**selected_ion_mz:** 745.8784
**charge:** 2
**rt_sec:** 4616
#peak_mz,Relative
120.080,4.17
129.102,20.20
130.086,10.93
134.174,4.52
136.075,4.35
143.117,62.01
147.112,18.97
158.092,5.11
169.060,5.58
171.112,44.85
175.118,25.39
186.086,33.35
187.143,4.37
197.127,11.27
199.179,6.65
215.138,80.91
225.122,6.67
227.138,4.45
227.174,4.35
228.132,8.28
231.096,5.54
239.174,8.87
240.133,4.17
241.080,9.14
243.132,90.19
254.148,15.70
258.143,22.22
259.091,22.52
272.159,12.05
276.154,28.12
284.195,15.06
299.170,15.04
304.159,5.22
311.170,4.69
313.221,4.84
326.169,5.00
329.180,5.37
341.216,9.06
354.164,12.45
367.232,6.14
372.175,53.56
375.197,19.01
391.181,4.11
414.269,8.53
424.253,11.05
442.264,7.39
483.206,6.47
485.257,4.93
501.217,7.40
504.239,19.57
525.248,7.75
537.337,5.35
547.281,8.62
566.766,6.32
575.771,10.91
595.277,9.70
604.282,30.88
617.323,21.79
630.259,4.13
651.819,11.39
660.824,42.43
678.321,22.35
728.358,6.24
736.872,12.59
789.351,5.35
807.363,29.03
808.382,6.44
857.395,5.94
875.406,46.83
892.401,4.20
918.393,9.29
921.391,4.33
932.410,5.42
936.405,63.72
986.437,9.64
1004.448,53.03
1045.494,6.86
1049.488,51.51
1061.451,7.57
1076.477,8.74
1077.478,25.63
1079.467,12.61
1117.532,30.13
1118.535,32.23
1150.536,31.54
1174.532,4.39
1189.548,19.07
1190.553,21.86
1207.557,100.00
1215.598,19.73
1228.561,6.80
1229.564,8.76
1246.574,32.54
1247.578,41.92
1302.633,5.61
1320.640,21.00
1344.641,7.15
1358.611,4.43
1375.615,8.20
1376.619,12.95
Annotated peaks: y_1 +K at 147.112 | y_2 +E at 276.154 | y_3 +D at 391.181 | y_4 +R at 547.281 | y_5 +M at 678.321 | y_6 +E at 807.363 | y_7 +E at 936.405 | y_8 +L at 1049.488 | y_8²⁺ at 525.248 | y_9 +T at 1150.536 | y_9²⁺ at 575.771 | y_10 +G at 1207.557 | y_10²⁺ at 604.282 | y_11 +L at 1320.640 | y_11²⁺ at 660.824 | b_2 +GL at 171.112 | b_3 +L at 284.195 | b_4 +G at 341.216 | b_5 +T at 442.264 | b_11 at 1215.598 | b_12 +E at 1344.641 | y_1-H2O at 129.102 | y_1-NH3 at 130.086 | y_2-H2O at 258.143 | y_6-H2O at 789.351 | y_7-H2O at 918.393 | y_9-H2O²⁺ at 566.766 | y_10-H2O at 1189.548 | y_10-H2O²⁺ at 595.277 | y_11-H2O at 1302.633 | y_11-H2O²⁺ at 651.819 | b_5-H2O at 424.253 | b_6-H2O at 537.337 | a_2 at 143.117 | a_4 at 313.221 | a_5 at 414.269 | parent-H2O²⁺ at 736.872 | TL-CO internal at 187.143 | TL-H2O internal at 197.127 | LL-CO internal at 199.179 | TL internal at 215.138 | LE-H2O internal at 225.122 | LL internal at 227.174 | EE-CO internal at 231.096 | EE-H2O internal at 241.080 | LE internal at 243.132 | LGT-H2O internal at 254.148 | EE internal at 259.091 | LGT internal at 272.159 | LEE-H2O internal at 354.164 | LEE internal at 372.175 | y_10-H2O+i at 1190.553
Proposed sequence: GLLGTLEEMRDEK, probability 0.99
Calculated monoisotopic mass: 1489.7446 Da
Mass error: -1.6 ppm
Explained intensity: 65%
Bond coverage: 11 of 12
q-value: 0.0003
Source protein: Myosin-4 (Myh4, Q5SX39)
Position in protein: 772-784
Organism: Mus musculus

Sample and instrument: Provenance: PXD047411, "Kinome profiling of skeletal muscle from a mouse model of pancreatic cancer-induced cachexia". The sample was obtained from Mus musculus. Experimental condition: strain: C57BL/6J; material: quadriceps muscle; extract: multiplexed kinase inhibitor bead enrichment. For digestion, trypsin was used. MS instrument: Q Exactive HF | fragmentation: HCD.